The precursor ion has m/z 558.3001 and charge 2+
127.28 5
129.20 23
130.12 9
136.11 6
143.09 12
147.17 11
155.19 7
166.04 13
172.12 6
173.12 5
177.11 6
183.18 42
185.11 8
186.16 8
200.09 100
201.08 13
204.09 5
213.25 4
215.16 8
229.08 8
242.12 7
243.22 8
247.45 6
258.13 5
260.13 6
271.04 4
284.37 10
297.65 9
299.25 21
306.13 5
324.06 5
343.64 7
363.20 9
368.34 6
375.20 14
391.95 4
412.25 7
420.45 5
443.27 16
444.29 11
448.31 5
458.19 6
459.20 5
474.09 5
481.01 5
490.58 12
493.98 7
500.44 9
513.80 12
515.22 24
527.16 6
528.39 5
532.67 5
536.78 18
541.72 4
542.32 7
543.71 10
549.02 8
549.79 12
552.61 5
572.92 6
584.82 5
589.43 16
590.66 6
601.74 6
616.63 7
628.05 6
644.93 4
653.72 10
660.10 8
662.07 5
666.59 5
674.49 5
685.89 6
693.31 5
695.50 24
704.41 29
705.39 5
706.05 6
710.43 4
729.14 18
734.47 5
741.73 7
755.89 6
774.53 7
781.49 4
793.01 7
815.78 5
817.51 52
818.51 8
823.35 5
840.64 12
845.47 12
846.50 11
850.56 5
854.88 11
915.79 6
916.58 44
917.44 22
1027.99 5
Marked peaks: {"y_1-H2O+": 129.20, "y_1+": 147.17, "a_2+": 172.12, "b_2-NH3+": 183.18, "b_2+": 200.09, "b_3+": 299.25, "y_3+": 375.20, "b_4+": 412.25, "y_5+": 589.43, "y_6+": 704.41, "y_6+ iso1": 705.39, "y_7+": 817.51, "y_7+ iso1": 818.51, "b_8+": 840.64, "y_8+": 916.58, "y_8+ iso1": 917.44}
Peptide call: AQVLDVDVEK
Conf.: 99%
PTMs: none
Theoretical neutral mass: 1114.5870 Da
Precursor error: -1.2 ppm
Explained intensity: 39%
Bonds covered: 7 of 9
Protein match: 30S ribosomal protein S1 (rpsA, A0A1S1P200)
Position in protein: 427-436
Neutral mass: 1114.586 Da
Stretches of unproven order: A1-Q2, V6-D7

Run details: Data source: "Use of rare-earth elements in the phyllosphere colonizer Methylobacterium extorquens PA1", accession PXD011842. The sample was sourced from Methylorubrum extorquens PA1. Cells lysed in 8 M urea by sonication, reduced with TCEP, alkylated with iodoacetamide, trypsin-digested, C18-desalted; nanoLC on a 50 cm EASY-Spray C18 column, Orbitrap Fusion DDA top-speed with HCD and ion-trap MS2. Conditions of this sample: strain: PA1; material: bacterial cells. Peptides were generated by digestion with trypsin. Note that the data were acquired on Orbitrap Fusion with HCD fragmentation. Fragments were measured at unit resolution, so match them within 0.5 m/z.